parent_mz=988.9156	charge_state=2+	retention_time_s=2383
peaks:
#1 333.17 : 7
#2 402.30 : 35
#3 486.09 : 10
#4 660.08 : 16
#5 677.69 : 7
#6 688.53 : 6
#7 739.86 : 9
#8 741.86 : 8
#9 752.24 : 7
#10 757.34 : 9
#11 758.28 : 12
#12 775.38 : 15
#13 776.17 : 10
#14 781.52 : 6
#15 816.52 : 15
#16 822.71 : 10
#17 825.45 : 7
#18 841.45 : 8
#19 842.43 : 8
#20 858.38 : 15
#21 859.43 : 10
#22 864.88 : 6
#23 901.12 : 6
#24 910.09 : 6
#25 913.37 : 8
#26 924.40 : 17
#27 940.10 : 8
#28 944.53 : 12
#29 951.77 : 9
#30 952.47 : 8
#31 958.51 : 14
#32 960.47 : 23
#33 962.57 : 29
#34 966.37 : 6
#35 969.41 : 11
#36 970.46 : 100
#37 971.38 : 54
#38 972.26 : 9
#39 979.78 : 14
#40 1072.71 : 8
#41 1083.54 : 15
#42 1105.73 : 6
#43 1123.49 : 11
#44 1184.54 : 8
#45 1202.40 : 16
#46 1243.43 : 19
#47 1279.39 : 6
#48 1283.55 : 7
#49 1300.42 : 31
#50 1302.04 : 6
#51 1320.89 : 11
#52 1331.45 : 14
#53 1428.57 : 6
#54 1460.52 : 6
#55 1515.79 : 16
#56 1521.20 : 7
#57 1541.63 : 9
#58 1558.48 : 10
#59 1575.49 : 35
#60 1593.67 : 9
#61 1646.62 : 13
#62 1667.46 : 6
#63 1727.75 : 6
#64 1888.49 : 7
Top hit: FNAESQGC[+57.0215]NH[+57.0215]EEDAGVR
Confidence: probable, 90%
PTMs: carbamidomethylation on C8 and carbamidomethylation on H10; Chemical formula: C78H117N27O32S; Theoretical neutral mass: 1975.8079 Da; Precursor mass error: +4.4 ppm; Intensity explained: 40%; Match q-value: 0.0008; Measured neutral mass: 1975.817 Da
Annotation: y4 at 402.30, y7 at 775.38, y8 at 969.41, y9 at 1083.54, y10 at 1243.43, y11 at 1300.42, y12 at 1428.57, y13 at 1515.79, y14 2+ at 822.71, y15 2+ at 858.38, b3 at 333.17, b10 at 1202.40, b11 at 1331.45, b12 at 1460.52, b13 at 1575.49, b14 at 1646.62, y7-H2O at 757.34, y8-NH3 at 952.47, y11-NH3 at 1283.55, b6-NH3 at 660.08, b10-H2O at 1184.54, b13-NH3 at 1558.48, y7-NH3 or y13 2+ at 758.28, p-H2O 2+ at 979.78

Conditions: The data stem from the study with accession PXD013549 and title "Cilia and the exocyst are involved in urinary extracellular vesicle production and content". Taxon: Canis lupus familiaris. Conditions of this sample: strain: MDCK; material: extracellular vesicles from conditioned medium; medium: MEM with 5% exosome-depleted FBS; extract: ultracentrifugation pellet, tryptic digest. Digestion was done with trypsin. The experiment used LTQ Orbitrap Elite as its mass spectrometer. Fragment masses are of low resolution, good to about 0.5 m/z.